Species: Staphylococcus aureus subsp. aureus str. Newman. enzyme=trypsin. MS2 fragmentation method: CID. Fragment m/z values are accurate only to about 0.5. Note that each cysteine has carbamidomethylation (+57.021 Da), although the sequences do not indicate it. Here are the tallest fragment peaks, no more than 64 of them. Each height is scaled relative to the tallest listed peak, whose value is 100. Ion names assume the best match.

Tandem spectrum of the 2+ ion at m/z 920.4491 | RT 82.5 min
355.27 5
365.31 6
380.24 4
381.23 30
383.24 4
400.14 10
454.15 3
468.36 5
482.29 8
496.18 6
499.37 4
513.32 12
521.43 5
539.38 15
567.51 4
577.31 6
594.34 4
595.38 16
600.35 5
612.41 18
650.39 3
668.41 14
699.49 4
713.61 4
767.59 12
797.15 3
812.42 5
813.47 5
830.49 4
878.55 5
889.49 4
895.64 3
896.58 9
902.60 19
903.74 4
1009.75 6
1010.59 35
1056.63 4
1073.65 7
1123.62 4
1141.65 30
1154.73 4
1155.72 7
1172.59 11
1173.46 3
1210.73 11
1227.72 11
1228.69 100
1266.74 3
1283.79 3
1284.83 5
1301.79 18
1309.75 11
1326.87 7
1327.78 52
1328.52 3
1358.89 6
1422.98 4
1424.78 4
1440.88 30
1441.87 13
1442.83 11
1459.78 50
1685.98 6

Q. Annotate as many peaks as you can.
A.
381.23,y3
482.29,y4
539.38,y5
668.41,y6
767.59,y7
896.58,y8
1010.59,y9
1141.65,y10
1228.69,y11
1327.78,y12
1440.88,y13
400.14,b4
513.32,b5
612.41,b6
699.49,b7
830.49,b8
1073.65,b10
1172.59,b11
1301.79,b12
1459.78,b14
1685.98,b16
521.43,y5-H2O
650.39,y6-H2O
878.55,y8-H2O
1123.62,y10-H2O
1210.73,y11-H2O
1309.75,y12-H2O
383.24,b4-NH3
594.34,b6-H2O
595.38,b6-NH3
812.42,b8-H2O
813.47,b8-NH3
1056.63,b10-NH3
1154.73,b11-H2O
1155.72,b11-NH3
1283.79,b12-H2O
1173.46,b11 M+1
1441.87,y13 M+1

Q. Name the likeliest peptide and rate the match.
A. GNEVIVSMNEVEGTPEK[Label:13C(6)15N(2)] (0.99)